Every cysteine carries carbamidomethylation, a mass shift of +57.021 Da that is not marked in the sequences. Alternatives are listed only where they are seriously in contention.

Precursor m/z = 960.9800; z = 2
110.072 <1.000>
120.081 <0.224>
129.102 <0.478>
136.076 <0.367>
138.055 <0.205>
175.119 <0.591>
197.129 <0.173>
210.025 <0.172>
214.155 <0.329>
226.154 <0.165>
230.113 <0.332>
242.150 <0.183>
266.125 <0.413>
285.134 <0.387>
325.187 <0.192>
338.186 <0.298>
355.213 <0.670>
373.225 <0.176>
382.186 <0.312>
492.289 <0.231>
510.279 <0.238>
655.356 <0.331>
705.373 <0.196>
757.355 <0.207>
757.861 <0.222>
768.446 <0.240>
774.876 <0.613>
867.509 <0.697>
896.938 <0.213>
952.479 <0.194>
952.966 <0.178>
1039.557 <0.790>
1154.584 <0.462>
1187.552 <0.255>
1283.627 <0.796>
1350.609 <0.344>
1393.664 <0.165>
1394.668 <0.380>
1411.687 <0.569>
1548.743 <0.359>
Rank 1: KPFHQEN[+0.9840]GDVIYAFVR (high, 99%)
Molecular formula: C89H129N23O25 | Share of listed intensity explained: 74% | Backbone bonds with an ion: 12 of 15 | Source protein: Disintegrin and metalloproteinase domain-containing protein 32 (ADAM32, Q8TC27) | Protein positions: 560-575 | Taxon: Homo sapiens | Observed mass: 1919.945 Da
Peaks accounted for: 175.119 is y1; 492.289 is y4; 655.356 is y5; 768.446 is y6; 867.509 is y7; 1039.557 is y9; 1154.584 is y10; 1283.627 is y11; 1411.687 is y12; 1548.743 is y13; 774.876 is y13(2+); 896.938 is y15(2+); 226.154 is b2; 373.225 is b3; 510.279 is b4; 1393.664 is y12-18; 1394.668 is y12-17; 355.213 is b3-18; 952.479 is parent-17(2+); 266.125 is HQ internal; 285.134 is FH internal; 382.186 is PFH internal; 110.072 is H immonium; 120.081 is F immonium; 136.076 is Y immonium

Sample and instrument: The sample analysed here came from Homo sapiens. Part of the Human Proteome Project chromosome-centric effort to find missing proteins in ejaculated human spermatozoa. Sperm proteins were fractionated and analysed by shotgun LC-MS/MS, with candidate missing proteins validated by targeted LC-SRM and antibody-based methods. Experimental condition: material: ejaculated spermatozoa. Peptides were produced with trypsin as the protease. Frag. method: HCD.